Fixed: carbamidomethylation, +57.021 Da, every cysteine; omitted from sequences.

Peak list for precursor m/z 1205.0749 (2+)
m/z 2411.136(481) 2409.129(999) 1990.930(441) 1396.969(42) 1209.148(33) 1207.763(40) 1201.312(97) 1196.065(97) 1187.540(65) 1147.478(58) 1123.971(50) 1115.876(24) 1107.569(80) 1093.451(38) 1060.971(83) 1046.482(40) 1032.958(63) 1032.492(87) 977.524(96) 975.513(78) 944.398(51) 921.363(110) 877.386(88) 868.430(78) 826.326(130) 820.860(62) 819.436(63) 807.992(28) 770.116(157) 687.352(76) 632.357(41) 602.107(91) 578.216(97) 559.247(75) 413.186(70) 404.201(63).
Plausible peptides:
- VGDFPGAASCMLPMGVTSENVAAK 60%
Ions assigned:
m/z 2411.136(481)(?) 2409.129(999)(prec) 1990.930(441)(y20) 1396.969(42)(?) 1209.148(33)(?) 1207.763(40)(?) 1201.312(97)(?) 1196.065(97)(prec-H2O^2) 1187.540(65)(?) 1147.478(58)(?) 1123.971(50)(?) 1115.876(24)(?) 1107.569(80)(?) 1093.451(38)(b11) 1060.971(83)(?) 1046.482(40)(?) 1032.958(63)(?) 1032.492(87)(?) 977.524(96)(?) 975.513(78)(y10) 944.398(51)(b10-H2O) 921.363(110)(?) 877.386(88)(?) 868.430(78)(?) 826.326(130)(?) 820.860(62)(?) 819.436(63)(y8) 807.992(28)(?) 770.116(157)(?) 687.352(76)(?) 632.357(41)(?) 602.107(91)(?) 578.216(97)(?) 559.247(75)(?) 413.186(70)(?) 404.201(63)(?).

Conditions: Sampled organism(s): Chlamydomonas reinhardtii. Sample details: material: purified mitochondria; extract: immunoprecipitation eluate. The digest was prepared with trypsin. Which instrument? Q Exactive.